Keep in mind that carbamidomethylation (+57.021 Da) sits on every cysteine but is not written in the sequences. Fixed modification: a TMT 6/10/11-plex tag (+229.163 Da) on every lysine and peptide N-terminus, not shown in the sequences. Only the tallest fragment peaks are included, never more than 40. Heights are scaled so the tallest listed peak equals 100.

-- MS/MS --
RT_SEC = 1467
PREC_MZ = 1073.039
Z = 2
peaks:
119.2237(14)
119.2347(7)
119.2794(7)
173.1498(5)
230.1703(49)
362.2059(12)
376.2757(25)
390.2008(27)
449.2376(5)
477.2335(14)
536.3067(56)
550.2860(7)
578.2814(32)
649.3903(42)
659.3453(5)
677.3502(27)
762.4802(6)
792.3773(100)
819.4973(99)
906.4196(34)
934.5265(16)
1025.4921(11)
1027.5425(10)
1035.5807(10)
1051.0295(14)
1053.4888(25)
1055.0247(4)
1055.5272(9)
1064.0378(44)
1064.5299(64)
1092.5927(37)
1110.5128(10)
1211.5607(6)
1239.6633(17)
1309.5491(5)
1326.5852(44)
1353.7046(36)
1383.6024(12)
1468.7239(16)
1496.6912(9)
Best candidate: CSTVDNFGTDGIICK
Estimated probability: 99%
Bond coverage: 14 of 14
Source protein: Uncharacterized protein (CHLRE_07g321400v5, A0A2K3DJ22)
Position in protein: 443-457
Species: Chlamydomonas reinhardtii
Residues the ladder does not order: none
Explained peaks: 230.17 -> cleaved tag | 362.21 -> a1+ | 376.28 -> y1+ | 390.20 -> b1+ | 449.24 -> a2+ | 477.23 -> b2+ | 536.31 -> y2+ | 550.29 -> a3+ | 578.28 -> b3+ | 649.39 -> y3+ | 659.35 -> b4-H2O+ | 677.35 -> b4+ | 762.48 -> y4+ | 792.38 -> b5+ | 819.50 -> y5+ | 906.42 -> b6+ | 934.53 -> y6+ | 1025.49 -> a7+ | 1035.58 -> y7+ | 1053.49 -> b7+ | 1064.04 -> prec-H2O++ | 1064.53 -> prec-NH3++ | 1092.59 -> y8+ | 1110.51 -> b8+ | 1211.56 -> b9+ | 1239.66 -> y9+ | 1309.55 -> b10-NH3+ | 1326.59 -> b10+ | 1353.70 -> y10+ | 1383.60 -> b11+ | 1468.72 -> y11+ | 1496.69 -> b12+

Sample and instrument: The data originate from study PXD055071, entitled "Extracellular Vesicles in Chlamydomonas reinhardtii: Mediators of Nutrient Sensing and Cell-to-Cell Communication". Organism of origin: Chlamydomonas reinhardtii. The study examines extracellular vesicles released by the green microalga Chlamydomonas reinhardtii at different growth stages and under nitrogen depletion. EV proteomes were compared across logarithmic growth, nitrogen depletion and plateau (stationary) stage cultures, each in triplicate. Experimental condition: material: extracellular vesicles from culture medium. The enzyme used for digestion was trypsin. The instrument was Orbitrap Fusion, and the fragmentation method was HCD.